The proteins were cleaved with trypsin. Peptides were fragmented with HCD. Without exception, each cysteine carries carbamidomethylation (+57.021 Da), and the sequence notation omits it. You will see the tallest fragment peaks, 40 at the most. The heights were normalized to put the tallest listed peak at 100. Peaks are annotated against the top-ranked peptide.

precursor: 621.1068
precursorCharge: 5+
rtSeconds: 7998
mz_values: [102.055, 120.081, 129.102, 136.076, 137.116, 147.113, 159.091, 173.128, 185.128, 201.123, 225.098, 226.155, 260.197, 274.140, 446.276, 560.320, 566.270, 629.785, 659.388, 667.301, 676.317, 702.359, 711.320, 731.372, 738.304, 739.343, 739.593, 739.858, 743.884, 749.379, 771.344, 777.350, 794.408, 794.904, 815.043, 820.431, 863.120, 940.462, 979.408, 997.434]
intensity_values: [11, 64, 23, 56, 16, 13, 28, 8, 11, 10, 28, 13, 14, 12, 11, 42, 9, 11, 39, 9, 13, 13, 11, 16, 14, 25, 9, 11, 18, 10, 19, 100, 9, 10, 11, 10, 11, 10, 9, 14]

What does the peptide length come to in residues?
Its length is 27 residues.

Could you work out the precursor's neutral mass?
Computed: 3100.498 Da. Method: (m/z − 1.00728) × 5.

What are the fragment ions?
{"E immonium": 102.055, "F immonium": 120.081, "y1-H2O": 129.102, "Y immonium": 136.076, "y1": 147.113, "W immonium": 159.091, "internal PK": 226.155, "y2": 260.197, "y3": 446.276, "y4": 560.320, "b4": 566.270, "y5": 659.388, "b12^2": 676.317, "y18^3": 702.359, "y19^3": 731.372, "y13^2": 743.884, "b21^3": 777.350, "y14^2": 794.408, "y14^2 13C": 794.904, "b22^3": 815.043, "y16^2": 940.462, "b9": 997.434}

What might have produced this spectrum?
FFRN[Deamidated]GDTASPKEYTAGREADDIVNWLK, 99%

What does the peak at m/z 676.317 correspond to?
m/z 676.317 is due to b12^2, that is, the first 12 residues (FFRNGDTASPKE), charge 2+.

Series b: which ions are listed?
b4, b9, b12, b21 and b22.

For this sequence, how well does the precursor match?
Since the calculated m/z is 621.1051, the error works out to +2.8 ppm.

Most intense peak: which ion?
That's b21^3 at m/z 777.350, in other words the first 21 residues (FFRNGDTASPKEYTAGREADD), charge 3+.